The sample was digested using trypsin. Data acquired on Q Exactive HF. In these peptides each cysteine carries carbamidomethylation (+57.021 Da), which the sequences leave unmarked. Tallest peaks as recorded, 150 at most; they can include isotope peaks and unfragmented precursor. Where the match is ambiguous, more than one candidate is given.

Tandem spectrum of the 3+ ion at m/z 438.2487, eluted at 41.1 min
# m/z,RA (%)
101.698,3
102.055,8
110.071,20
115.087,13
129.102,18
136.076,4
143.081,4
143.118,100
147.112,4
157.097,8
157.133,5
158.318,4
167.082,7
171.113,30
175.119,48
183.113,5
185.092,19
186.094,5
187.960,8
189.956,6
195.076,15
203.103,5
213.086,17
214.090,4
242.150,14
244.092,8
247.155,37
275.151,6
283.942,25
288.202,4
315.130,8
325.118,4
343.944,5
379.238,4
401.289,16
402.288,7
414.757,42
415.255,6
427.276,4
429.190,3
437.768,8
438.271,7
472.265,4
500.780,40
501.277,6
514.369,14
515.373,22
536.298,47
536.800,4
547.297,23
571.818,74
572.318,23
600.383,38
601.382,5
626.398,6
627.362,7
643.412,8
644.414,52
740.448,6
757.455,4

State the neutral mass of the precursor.
1311.724 Da, the result of (m/z minus 1.00728) times 3.

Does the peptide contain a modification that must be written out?
None.

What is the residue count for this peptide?
The peptide has 13 residues.

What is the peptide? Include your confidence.
GLAAGDAIAEIRR (confidence 99%)

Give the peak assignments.
102.055 [imm E], 115.087 [internal-AA-CO], 143.081 [internal-AA], 143.118 [a2], 171.113 [b2], 175.119 [y1], 242.150 [b3], 244.092 [internal-AGD], 315.130 [internal-AAGD], 379.238 [y6++], 414.757 [y7++], 427.276 [y3-NH3], 472.265 [y8++], 500.780 [y9++], 536.298 [y10++], 536.800 [y10++ isotope], 571.818 [y11++], 572.318 [y11++ isotope], 627.362 [y5-NH3], 740.448 [y6-NH3]

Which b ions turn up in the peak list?
b2 and b3.

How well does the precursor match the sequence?
Against the calculated m/z of 438.2492, the error is -1.2 ppm.

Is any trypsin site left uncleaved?
Yes, 1: after R12.